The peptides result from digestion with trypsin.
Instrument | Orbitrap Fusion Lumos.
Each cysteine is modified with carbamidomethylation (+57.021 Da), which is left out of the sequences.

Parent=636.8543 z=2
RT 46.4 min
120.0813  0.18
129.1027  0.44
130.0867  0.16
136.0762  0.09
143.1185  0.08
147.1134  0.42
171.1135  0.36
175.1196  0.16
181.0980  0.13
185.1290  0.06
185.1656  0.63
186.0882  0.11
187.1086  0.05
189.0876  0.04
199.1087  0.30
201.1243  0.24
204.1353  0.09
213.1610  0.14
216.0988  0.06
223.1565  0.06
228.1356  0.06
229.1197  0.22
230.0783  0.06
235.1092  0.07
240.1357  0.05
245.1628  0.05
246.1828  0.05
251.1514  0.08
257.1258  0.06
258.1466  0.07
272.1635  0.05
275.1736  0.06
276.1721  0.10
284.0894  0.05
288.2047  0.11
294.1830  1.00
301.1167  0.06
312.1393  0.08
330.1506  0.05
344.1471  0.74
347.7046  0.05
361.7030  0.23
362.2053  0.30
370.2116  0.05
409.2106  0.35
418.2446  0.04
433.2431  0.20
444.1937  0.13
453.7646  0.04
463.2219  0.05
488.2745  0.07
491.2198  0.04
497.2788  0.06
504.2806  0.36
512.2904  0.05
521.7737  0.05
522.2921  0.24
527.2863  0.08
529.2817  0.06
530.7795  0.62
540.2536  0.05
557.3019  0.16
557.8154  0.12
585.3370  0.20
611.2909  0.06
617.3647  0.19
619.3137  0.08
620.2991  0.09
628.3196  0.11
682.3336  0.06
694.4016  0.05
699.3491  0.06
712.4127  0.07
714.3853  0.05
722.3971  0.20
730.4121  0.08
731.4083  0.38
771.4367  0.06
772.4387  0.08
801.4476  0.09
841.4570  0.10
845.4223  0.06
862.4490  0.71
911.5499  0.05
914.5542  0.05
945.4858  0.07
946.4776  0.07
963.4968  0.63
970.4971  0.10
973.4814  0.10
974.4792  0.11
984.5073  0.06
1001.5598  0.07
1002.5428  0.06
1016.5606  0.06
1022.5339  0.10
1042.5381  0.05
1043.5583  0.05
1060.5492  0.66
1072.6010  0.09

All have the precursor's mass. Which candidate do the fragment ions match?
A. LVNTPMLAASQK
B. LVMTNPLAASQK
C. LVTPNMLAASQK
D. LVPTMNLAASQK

The answer is D, LVPTMNLAASQK. b and y ions matched in the spectrum: 9 for A, 9 for B, 10 for C and 12 for D.

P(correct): 99%
Ion assignments: 129.1027 [y1-H2O+] | 130.0867 [y1-NH3+] | 147.1134 [y1+] | 185.1656 [a2+] | 213.1610 [b2+] | 258.1466 [y2-NH3+] | 275.1736 [y2+] | 312.1393 [internal PTM-H2O] | 330.1506 [internal PTM] | 362.2053 [y3+] | 370.2116 [internal NLAA] | 433.2431 [y4+] | 444.1937 [internal PTMN] | 504.2806 [y5+] | 521.7737 [y10-H2O++] | 530.7795 [y10++] | 617.3647 [y6+] | 628.3196 [internal PTMNLA] | 714.3853 [y7-NH3+] | 731.4083 [y7+] | 845.4223 [y8-NH3+] | 862.4490 [y8+] | 945.4858 [y9-H2O+] | 946.4776 [y9-NH3+] | 963.4968 [y9+] | 1042.5381 [y10-H2O+] | 1060.5492 [y10+]